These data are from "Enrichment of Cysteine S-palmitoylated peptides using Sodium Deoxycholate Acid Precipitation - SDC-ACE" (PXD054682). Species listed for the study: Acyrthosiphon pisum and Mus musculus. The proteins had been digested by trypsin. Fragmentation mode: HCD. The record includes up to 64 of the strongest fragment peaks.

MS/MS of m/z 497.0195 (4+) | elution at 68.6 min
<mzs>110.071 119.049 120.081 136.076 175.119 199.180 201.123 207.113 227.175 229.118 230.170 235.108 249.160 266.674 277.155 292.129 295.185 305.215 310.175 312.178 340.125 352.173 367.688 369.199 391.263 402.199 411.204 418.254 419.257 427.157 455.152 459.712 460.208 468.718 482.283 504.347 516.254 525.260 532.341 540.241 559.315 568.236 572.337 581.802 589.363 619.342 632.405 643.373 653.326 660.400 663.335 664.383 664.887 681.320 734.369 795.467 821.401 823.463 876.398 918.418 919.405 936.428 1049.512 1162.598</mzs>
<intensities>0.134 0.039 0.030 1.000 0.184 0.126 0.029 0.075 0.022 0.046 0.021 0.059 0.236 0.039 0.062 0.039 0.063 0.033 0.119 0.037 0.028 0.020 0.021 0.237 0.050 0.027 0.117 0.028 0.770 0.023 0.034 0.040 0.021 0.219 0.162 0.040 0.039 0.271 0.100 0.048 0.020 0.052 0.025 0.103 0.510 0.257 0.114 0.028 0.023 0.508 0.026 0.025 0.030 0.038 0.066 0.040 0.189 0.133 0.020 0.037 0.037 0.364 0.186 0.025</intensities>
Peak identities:
175.119 → y1
312.178 → y2
369.199 → y3
482.283 → y4
619.342 → y5
310.175 → y5++
734.369 → y6
367.688 → y6++
821.401 → y7
411.204 → y7++
936.428 → y8
468.718 → y8++
1049.512 → y9
525.260 → y9++
1162.598 → y10
581.802 → y10++
663.335 → y11++
419.257 → b1
532.341 → b2
589.363 → b3
660.400 → b4
823.463 → b5
352.173 → y3-NH3
402.199 → y7-H2O++
918.418 → y8-H2O
919.405 → y8-NH3
459.712 → y8-H2O++
460.208 → y8-NH3++
516.254 → y9-H2O++
572.337 → b3-NH3
643.373 → b4-NH3
391.263 → a1
504.347 → a2
632.405 → a4
795.467 → a5
199.180 → internal-II-CO
201.123 → internal-ID-CO
207.113 → internal-AY-CO
227.175 → internal-II
229.118 → internal-ID
235.108 → internal-AY
249.160 → internal-YI-CO
277.155 → internal-YI
292.129 → internal-GAY
340.125 → internal-SDH
455.152 → internal-DSDH
110.071 → Imm-H
136.076 → Imm-Y
305.215 → intact tag
Suggested sequence: [+304.2071]-NLGAYIIDSDHLGHR [99%]
Modifications: a TMTpro tag on the N-terminus; Mass error: +1.9 ppm; Matched intensity: 93%; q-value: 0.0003; Taxon: Mus musculus; Residues whose order the peaks leave open: none